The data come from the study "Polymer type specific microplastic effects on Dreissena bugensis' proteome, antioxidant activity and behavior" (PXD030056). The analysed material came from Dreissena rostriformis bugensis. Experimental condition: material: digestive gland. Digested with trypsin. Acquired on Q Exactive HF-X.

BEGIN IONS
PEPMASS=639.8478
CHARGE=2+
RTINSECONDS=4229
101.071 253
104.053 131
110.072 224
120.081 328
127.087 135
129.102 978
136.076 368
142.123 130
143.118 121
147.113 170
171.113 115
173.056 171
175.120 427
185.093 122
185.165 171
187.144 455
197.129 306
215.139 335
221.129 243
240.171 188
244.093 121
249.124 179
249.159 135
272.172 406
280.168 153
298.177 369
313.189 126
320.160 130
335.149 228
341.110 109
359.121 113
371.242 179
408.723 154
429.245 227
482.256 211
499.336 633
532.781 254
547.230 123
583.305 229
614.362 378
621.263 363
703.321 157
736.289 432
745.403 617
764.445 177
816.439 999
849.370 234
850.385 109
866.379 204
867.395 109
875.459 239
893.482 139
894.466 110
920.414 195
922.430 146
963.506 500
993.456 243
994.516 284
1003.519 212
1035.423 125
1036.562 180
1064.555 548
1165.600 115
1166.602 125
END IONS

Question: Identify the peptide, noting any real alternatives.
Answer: LTTFAMDKVPR
Estimated confidence: almost certain

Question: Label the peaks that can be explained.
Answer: Imm-M 104.05; Imm-F 120.08; y1 175.12; a2 187.14; b2-H2O 197.13; b2 215.14; int(TF-CO) 221.13; int(TF) 249.12; y2 272.17; b3-H2O 298.18; int(TFA) 320.16; y3 371.24; y7++ 408.72; y8++ 482.26; y4 499.34; y9++ 532.78; y10++ 583.31; y5 614.36; y6 745.40; y7 816.44; y8 963.51; y9 1064.56; y10 1165.60; y10 iso1 1166.60

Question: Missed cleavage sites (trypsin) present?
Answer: Number missed: 1, directly after K8.

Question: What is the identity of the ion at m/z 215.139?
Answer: m/z 215.139 = b2; the first 2 residues (LT), charge 1+.